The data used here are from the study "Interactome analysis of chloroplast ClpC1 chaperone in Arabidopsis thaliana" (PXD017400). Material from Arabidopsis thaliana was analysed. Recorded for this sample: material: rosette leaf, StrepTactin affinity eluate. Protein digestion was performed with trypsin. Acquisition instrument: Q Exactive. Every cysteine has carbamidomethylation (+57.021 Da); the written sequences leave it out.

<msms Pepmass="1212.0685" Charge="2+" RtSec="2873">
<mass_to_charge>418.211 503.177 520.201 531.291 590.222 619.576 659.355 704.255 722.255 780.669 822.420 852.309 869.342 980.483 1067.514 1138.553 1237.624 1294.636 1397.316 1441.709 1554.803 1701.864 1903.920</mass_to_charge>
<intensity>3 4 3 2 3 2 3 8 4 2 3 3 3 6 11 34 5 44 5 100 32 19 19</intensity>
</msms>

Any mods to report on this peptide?
No reportable modification.

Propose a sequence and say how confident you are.
QDFESDFIFGVASSAYQIEGGR
Confidence: 99%

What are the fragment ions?
418.211: y4+
503.177: b4-NH3+
520.201: b4+
531.291: y5+
659.355: y6+
704.255: b6-H2O+
722.255: b6+
822.420: y7+
852.309: b7-NH3+
869.342: b7+
980.483: y9+
1067.514: y10+
1138.553: y11+
1237.624: y12+
1294.636: y13+
1441.709: y14+
1554.803: y15+
1701.864: y16+
1903.920: y18+

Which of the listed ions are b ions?
b4, b6 and b7.

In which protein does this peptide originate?
Myrosinase 2 (TGG2, Q9C5C2), residues 53 to 74 (other genes whose proteins hold it: 2).

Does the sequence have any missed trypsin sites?
None.